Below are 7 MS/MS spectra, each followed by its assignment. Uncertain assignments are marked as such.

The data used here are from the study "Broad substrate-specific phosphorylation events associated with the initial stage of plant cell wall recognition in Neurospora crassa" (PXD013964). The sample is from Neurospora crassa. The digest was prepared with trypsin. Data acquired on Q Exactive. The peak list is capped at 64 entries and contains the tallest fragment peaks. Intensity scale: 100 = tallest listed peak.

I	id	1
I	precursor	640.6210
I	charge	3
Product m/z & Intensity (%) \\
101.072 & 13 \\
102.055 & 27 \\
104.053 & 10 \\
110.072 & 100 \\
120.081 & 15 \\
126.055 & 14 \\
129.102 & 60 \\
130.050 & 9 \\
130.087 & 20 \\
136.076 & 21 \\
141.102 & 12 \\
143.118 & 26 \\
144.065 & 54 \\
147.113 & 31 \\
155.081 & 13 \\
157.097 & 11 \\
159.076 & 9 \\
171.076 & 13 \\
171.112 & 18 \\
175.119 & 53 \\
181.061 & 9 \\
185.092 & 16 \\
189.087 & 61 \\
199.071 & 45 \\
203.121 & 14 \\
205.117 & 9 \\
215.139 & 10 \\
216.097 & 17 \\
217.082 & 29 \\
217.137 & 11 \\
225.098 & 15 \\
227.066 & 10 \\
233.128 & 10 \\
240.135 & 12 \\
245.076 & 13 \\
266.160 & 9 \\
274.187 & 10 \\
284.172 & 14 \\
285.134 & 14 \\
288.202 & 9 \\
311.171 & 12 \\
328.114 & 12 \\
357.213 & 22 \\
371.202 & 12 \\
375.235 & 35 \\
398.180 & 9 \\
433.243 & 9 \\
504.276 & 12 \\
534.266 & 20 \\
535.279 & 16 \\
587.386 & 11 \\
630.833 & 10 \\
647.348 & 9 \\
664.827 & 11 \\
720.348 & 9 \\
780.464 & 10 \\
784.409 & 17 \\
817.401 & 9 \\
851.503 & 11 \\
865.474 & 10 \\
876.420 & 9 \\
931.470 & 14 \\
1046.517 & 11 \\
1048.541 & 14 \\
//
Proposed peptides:
1. DTEDEPYHFHIYSHK picked at isotope +2 (confidence 99%)
Protein's organism: Neurospora crassa
Labelled peaks: immonium H at 110.072; a2 at 189.087; y1-H2O at 129.102; b2-H2O at 199.071; y1 at 147.113; b2 at 217.082; immonium E at 102.055; immonium Y at 136.076; y4 at 534.266; y1-NH3 at 130.087; y6 at 784.409; internal HFHI at 535.279; immonium F at 120.081; y7 at 931.470; y2 at 284.172; y3 at 371.202; b3-H2O at 328.114; y10(2+) at 664.827; y5 at 647.348; y2-H2O at 266.160; y11-H2O(2+) at 720.348; internal PYH at 398.180

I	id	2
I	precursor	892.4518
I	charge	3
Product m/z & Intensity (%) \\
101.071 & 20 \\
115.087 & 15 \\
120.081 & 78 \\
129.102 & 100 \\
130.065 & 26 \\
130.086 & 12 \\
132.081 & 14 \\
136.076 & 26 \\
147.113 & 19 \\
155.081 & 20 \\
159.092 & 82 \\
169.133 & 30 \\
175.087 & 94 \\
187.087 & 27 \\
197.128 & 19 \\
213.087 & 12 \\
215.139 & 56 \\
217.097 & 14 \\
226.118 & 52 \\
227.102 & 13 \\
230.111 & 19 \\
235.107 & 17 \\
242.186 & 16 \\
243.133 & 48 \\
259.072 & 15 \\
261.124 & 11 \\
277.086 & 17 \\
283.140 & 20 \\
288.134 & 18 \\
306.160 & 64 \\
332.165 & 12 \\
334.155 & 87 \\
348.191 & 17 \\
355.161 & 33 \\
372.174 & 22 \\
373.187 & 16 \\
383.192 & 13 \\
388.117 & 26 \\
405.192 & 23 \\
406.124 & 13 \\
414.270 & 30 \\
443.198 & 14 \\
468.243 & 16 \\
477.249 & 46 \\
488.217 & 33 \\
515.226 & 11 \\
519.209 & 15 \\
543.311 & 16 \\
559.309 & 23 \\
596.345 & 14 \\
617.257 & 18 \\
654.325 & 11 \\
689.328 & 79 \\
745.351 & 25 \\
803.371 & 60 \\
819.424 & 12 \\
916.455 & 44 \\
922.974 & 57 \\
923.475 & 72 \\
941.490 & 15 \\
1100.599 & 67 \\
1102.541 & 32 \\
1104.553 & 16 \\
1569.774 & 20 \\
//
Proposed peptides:
1. FWATQPVPQFDEKPAIFEEGPLK picked at isotope +1 (confidence 55%)
2. FWATQ(+0.98)PVPQFDEKPAIFEEGPLK (confidence 25%)
3. FWATQPVPQ(+0.98)FDEKPAIFEEGPLK (confidence 10%)
Protein's organism: Neurospora crassa
Labelled peaks, assuming the first: y1-H2O at 129.102; b2 at 334.155; immonium W at 159.092; immonium F at 120.081; y16(2+) iso1 at 923.475; y10 at 1100.599; a2 at 306.160; y16(2+) at 922.974; internal PQFD at 488.217; y4 at 414.270; internal PQFDEK at 745.351; b3 at 405.192; immonium Q at 101.071; y1 at 147.113; internal PQFDE at 617.257; y5 at 543.311; internal PQF at 373.187; y2-H2O at 242.186; y1-NH3 at 130.086; y7 at 819.424

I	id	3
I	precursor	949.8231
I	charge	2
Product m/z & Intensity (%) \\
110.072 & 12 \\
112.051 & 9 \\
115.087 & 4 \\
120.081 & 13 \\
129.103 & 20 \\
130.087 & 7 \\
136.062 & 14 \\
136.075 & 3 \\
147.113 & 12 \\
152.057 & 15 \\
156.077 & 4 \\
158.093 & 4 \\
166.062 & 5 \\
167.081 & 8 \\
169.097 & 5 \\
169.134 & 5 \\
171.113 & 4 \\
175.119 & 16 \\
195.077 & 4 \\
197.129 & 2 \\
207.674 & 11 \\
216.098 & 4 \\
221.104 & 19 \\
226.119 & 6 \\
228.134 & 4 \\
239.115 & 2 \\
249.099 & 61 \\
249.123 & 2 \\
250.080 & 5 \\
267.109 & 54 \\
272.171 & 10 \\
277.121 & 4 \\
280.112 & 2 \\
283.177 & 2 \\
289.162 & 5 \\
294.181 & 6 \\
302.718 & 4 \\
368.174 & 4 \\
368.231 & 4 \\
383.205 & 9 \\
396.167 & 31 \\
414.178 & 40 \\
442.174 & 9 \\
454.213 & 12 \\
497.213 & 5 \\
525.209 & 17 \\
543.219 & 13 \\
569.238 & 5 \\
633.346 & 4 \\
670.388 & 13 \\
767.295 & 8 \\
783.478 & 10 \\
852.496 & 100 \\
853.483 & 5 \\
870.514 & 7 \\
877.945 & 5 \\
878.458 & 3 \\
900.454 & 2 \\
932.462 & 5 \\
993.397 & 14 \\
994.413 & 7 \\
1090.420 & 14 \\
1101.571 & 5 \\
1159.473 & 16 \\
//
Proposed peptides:
1. EHFEPS(+79.97)PES(+79.97)EDC(+57.02)FK picked at isotope +1 (confidence 99%)
Protein's organism: Neurospora crassa
Labelled peaks: b2-H2O at 249.099; b2 at 267.109; b3 at 414.178; b3-H2O at 396.167; y1-H2O at 129.103; b4-H2O at 525.209; y8-H3PO4 at 993.397; b4 at 543.219; immonium F at 120.081; y3 at 454.213; y1 at 147.113; immonium H at 110.072; y6-H3PO4 at 767.295; y1-NH3 at 130.087; y2 at 294.181; y4 at 569.238; internal FE at 277.121; internal FE-CO at 249.123; a2 at 239.115

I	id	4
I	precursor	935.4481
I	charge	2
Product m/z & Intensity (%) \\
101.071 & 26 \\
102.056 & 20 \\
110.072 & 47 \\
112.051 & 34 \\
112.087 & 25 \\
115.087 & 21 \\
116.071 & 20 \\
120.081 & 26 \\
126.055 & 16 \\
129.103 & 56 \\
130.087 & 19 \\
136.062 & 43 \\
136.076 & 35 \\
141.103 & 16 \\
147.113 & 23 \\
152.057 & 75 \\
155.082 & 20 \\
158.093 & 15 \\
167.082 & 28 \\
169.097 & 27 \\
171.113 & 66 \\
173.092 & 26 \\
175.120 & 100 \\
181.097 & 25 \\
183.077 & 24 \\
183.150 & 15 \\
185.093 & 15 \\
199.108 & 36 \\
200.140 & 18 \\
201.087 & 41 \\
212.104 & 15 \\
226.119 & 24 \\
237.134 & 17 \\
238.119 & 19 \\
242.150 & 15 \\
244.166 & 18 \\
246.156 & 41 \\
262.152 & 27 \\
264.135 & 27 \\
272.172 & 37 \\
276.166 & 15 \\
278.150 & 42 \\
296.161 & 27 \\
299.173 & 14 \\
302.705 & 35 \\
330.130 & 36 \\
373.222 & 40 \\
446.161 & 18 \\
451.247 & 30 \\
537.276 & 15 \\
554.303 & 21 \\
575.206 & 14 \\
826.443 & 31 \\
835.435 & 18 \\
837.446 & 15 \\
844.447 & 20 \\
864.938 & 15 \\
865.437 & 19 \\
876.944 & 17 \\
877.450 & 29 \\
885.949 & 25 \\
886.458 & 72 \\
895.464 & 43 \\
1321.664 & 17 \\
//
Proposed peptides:
1. TPPIHVNGEPTVSS(+79.97)PTR picked at isotope +1 (confidence 20%)
2. T(+79.97)PPIHVNGEPTVSSPTR picked at isotope +1 (confidence 20%)
3. another sequence or form (confidence 60%)
Labelled peaks, assuming the first: y1 at 175.120; precursor-H3PO4(2+) iso1 at 886.458; a2 at 171.113; immonium H at 110.072; b3-H2O at 278.150; y3 at 373.222; b2 at 199.108; y8-H3PO4 at 826.443; b3 at 296.161; immonium R-NH3 at 112.087; b2-H2O at 181.097; precursor-H3PO4(2+) at 885.949; immonium E at 102.056; y16-H3PO4(2+) at 835.435; y2 at 276.166; y1-NH3 at 158.093

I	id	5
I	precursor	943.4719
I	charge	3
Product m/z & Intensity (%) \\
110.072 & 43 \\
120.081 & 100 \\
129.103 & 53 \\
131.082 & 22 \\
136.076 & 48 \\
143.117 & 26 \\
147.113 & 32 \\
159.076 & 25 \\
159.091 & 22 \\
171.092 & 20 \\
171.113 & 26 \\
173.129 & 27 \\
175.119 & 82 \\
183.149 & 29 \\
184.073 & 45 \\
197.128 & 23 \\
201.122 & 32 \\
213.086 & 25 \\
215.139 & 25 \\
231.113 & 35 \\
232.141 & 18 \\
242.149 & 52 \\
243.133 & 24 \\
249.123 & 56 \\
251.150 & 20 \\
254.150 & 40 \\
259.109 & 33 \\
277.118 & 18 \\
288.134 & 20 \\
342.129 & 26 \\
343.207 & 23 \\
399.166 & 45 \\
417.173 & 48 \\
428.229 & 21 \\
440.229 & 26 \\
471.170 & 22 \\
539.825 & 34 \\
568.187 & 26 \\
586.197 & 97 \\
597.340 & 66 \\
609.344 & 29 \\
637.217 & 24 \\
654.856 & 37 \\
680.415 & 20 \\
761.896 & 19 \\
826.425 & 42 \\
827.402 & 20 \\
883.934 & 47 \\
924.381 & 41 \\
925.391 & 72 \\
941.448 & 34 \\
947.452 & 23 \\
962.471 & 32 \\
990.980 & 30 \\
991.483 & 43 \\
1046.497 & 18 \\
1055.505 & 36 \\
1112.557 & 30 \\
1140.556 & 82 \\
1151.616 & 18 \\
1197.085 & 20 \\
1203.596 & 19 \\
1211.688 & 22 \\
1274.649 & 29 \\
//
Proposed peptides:
1. EFGTLGLEVDDEVDDDRLEHLAALR picked at isotope +1 (confidence 99%)
Protein's organism: Neurospora crassa
Labelled peaks: immonium F at 120.081; y1 at 175.119; y20(2+) at 1140.556; y10(2+) at 597.340; a2 at 249.123; b4-H2O at 417.173; y15(2+) at 883.934; y17(2+) iso1 at 991.483; immonium H at 110.072; y14(2+) at 826.425; y11(2+) at 654.856; y18(2+) at 1055.505; y16(2+) at 941.448; y9(2+) at 539.825; b2-H2O at 259.109; y17(2+) at 990.980; y21(2+) at 1197.085; y6 at 680.415; y13(2+) at 761.896; b2 at 277.118; y18-H2O(2+) at 1046.497

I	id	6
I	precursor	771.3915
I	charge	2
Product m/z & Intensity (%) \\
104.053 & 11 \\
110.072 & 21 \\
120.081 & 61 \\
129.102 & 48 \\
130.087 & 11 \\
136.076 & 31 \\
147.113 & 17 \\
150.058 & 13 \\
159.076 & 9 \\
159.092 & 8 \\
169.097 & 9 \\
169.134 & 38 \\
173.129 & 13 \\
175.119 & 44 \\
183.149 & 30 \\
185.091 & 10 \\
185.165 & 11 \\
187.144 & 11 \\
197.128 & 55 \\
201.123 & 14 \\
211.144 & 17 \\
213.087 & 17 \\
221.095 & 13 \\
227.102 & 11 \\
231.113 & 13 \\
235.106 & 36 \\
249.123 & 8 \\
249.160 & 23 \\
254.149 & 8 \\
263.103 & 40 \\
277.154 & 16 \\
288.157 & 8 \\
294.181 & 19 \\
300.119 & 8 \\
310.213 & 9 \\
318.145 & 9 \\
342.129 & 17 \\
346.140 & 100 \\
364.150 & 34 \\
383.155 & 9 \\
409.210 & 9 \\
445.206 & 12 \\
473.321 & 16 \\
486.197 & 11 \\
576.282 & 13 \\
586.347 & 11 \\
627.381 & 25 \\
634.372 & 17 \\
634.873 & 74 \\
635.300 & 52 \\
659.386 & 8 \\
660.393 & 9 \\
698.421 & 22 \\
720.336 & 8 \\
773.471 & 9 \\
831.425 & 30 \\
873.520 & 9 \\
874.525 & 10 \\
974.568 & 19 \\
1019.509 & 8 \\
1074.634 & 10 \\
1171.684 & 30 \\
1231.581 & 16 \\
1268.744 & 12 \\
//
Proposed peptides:
1. VPLPDSTPVPEDFK picked at isotope +1 (confidence 90%)
Protein's organism: Neurospora crassa
Labelled peaks: immonium F at 120.081; b2 at 197.128; y5 at 635.300; y1-H2O at 129.102; a2 at 169.134; y7 at 831.425; y2 at 294.181; internal PED at 342.129; y1 at 147.113; y11 at 1231.581; y2-NH3 at 277.154; y1-NH3 at 130.087; b3 at 310.213; y3 at 409.210; internal PDS at 300.119; y9 at 1019.509

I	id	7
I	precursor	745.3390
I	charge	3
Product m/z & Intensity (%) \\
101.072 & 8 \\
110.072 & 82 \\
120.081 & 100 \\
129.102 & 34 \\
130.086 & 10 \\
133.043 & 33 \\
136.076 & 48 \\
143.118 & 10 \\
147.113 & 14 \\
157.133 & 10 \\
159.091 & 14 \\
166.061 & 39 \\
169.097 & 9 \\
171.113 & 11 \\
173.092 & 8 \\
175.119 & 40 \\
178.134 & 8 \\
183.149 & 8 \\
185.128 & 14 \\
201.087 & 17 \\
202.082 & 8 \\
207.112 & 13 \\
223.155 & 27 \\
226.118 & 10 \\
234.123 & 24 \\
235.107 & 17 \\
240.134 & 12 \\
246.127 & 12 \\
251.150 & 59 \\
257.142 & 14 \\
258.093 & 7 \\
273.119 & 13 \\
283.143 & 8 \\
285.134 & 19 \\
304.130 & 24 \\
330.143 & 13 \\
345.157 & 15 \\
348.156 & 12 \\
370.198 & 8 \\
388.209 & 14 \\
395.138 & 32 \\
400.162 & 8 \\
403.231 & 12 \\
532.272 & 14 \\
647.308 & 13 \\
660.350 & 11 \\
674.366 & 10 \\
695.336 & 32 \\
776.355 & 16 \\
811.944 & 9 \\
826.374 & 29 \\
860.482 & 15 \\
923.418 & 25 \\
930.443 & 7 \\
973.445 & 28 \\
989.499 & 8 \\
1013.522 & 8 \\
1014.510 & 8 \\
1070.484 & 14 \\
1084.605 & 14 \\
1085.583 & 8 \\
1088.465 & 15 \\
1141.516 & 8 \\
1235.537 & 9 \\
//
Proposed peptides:
1. IHHFDKGYFDFMYEVER picked at isotope +1 (confidence 99%)
Protein's organism: Neurospora crassa
Labelled peaks: immonium F at 120.081; immonium H at 110.072; b2 at 251.150; immonium Y at 136.076; y1 at 175.119; y5 at 695.336; y6 at 826.374; y7 at 973.445; a2 at 223.155; y14(2+) at 923.418; internal HF at 285.134; y8 at 1088.465; b3 at 388.209; y4 at 532.272; internal HF-CO at 257.142; y3 at 403.231; y9 at 1235.537; internal HFD at 400.162; b3-H2O at 370.198